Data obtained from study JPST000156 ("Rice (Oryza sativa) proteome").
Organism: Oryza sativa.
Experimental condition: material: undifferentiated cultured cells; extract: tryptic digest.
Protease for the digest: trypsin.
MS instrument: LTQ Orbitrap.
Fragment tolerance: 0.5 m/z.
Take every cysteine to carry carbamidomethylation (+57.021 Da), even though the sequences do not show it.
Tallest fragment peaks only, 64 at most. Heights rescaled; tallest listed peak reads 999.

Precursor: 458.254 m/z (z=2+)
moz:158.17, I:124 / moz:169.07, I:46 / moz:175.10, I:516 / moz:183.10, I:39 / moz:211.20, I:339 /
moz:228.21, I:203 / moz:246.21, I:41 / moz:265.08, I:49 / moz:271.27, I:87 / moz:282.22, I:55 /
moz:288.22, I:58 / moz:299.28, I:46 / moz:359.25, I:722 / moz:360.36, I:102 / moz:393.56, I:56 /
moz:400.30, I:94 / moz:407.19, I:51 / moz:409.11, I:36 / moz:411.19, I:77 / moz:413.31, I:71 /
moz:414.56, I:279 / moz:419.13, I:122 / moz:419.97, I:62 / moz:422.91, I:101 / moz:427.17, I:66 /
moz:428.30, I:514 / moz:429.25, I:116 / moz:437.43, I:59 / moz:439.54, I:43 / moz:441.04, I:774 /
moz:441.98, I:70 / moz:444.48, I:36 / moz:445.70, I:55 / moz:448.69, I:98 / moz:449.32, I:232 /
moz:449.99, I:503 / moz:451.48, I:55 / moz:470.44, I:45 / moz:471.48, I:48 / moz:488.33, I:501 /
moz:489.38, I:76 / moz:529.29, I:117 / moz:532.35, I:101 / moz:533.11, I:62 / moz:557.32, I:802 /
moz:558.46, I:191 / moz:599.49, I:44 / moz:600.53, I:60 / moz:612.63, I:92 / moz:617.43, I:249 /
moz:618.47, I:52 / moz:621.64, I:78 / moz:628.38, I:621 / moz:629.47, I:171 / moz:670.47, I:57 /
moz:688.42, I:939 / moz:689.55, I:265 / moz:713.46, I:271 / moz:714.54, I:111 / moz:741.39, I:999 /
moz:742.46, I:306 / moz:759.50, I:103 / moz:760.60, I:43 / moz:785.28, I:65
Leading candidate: ARAEEALR (prob. 0.90)
Modifications: none; Calculated mass: 914.4934 Da; Explained intensity: 72%; Observed mass: 914.493 Da; Stretches of unproven order: none
Ion assignments:
* 158.17 = y(1)-NH3
* 175.10 = y(1)
* 211.20 = b(2)-NH3
* 228.21 = b(2)
* 271.27 = a(3) or y(2)-NH3
* 282.22 = b(3)-NH3
* 288.22 = y(2)
* 299.28 = b(3)
* 359.25 = y(3)
* 360.36 = y(3) iso1
* 400.30 = a(4)
* 411.19 = b(4)-NH3
* 422.91 = y(7) 2+
* 428.30 = b(4)
* 429.25 = b(4) iso1
* 449.32 = precursor-H2O 2+
* 488.33 = y(4)
* 489.38 = y(4) iso1
* 529.29 = a(5)
* 557.32 = b(5)
* 558.46 = b(5) iso1
* 617.43 = y(5)
* 618.47 = y(5) iso1
* 628.38 = b(6)
* 629.47 = b(6) iso1
* 670.47 = y(6)-H2O
* 688.42 = y(6)
* 689.55 = y(6) iso1
* 713.46 = a(7)
* 741.39 = b(7)
* 742.46 = b(7) iso1